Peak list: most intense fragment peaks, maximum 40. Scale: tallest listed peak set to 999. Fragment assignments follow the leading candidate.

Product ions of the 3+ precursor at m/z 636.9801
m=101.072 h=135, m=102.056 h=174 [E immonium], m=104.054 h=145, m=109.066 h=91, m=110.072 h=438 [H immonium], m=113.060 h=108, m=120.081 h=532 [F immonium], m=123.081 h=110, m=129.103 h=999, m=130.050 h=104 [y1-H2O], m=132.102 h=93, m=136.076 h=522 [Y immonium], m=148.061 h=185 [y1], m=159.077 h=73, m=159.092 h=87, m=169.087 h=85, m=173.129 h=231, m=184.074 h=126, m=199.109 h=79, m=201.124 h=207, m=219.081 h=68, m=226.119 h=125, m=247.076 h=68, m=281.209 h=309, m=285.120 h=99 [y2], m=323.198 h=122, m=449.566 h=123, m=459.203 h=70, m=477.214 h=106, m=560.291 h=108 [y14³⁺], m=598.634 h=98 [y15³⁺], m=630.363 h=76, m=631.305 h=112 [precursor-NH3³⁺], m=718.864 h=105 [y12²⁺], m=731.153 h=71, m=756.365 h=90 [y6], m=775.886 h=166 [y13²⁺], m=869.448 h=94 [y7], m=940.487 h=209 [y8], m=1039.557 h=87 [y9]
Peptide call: DDKNSFYVALERVSHE (0.99)
Mods: none
Elemental formula: C83H125N23O29
Calculated monoisotopic mass: 1907.9014 Da
Precursor mass error: +9.0 ppm
Explained intensity: 46%
Cleavages seen: 10 of 15
Protein match: Guanine nucleotide exchange factor MSS4 (Rabif, Q91X96)
Residues: 108-123
Species: Mus musculus

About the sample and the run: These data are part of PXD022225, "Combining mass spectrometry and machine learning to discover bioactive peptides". The sample is from Mus musculus. The sample: material: brain; strain: C57BL/KS; genotype: Lepr db/+; health: lean control; time: age 15 weeks. There was no protease digestion in this experiment. For these spectra the fragmentation method was HCD.